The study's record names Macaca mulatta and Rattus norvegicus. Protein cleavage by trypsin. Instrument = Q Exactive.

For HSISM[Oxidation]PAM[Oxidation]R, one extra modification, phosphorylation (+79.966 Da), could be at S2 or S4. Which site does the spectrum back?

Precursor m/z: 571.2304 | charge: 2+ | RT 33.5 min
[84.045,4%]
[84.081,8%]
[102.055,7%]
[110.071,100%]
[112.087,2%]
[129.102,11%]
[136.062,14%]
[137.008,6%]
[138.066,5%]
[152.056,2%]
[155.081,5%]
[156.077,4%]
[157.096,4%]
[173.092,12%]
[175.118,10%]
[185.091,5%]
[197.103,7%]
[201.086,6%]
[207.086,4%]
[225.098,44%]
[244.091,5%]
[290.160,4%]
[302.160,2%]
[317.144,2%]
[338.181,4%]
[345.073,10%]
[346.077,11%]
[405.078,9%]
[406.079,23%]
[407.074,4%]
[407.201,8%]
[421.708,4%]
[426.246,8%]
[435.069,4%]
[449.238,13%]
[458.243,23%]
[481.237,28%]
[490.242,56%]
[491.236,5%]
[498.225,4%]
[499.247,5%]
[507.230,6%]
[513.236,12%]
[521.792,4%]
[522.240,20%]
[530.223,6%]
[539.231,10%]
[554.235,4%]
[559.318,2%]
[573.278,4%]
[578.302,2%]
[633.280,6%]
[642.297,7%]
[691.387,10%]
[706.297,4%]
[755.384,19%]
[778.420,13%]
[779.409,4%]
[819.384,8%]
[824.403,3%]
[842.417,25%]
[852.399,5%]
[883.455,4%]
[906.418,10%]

The observation of b2 at 225.098 and b3 at 338.181 is consistent with S4 and inconsistent with S2. S4 bears the modification, and the peptide is HSIS[Phospho]M[Oxidation]PAM[Oxidation]R.

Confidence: very high
Marked peaks: 110.07 imm(H) | 112.09 imm(R-NH3) | 175.12 y1 | 197.10 a2 | 207.09 b2-H2O | 225.10 b2 | 244.09 b4-H2O²⁺ | 338.18 b3 | 407.20 b4-H3PO4 | 426.25 y4-CH4SO | 490.24 y4 | 522.24 parent-H3PO4²⁺ | 539.23 parent-CH4SO²⁺ | 554.24 b5-H3PO4 | 573.28 y5-CH4SO | 706.30 y6-H3PO4 | 819.38 y7-H3PO4 | 906.42 y8-H3PO4